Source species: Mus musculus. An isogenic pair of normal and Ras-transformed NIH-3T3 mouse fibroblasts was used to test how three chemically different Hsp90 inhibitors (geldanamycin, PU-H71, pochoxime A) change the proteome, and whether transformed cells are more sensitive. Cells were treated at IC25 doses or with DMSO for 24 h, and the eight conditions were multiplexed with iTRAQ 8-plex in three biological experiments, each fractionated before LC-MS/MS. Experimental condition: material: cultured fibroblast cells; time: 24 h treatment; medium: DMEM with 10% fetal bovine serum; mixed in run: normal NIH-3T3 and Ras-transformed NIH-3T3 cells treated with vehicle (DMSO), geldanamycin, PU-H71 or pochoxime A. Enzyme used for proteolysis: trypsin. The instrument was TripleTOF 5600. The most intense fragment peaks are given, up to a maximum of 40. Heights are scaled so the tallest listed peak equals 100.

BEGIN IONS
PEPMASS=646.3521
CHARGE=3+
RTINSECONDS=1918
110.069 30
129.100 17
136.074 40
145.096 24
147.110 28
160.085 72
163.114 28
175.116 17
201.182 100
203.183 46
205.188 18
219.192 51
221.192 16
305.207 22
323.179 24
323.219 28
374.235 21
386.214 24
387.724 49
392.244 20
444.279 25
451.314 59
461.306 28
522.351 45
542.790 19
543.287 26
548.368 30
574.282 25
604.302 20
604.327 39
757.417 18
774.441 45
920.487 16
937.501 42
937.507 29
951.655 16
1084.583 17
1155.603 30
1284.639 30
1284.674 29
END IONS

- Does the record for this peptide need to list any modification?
  Yes. To be listed: an iTRAQ 8-plex tag on the N-terminus and an iTRAQ 8-plex tag on K11.

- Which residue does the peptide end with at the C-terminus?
  K (lysine).

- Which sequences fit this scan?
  {"(itraq8)-RPTDYFAEMAK(itraq8)": 0.99}

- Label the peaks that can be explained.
  136.074	imm(Y)
387.724	b4++
451.314	y1
461.306	b1
522.351	y2
542.790	b6++
543.287	b6++ M+1
757.417	b4-NH3
774.441	b4
920.487	b5-NH3
937.507	b5
1084.583	b6
1155.603	b7
1284.639	b8

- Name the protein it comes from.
  Probable rRNA-processing protein EBP2 (Ebna1bp2, Q9D903), residues 132 to 142.

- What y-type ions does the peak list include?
  y1 and y2.

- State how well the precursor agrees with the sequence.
  A theoretical m/z of 646.3519 puts the error at +0.3 ppm.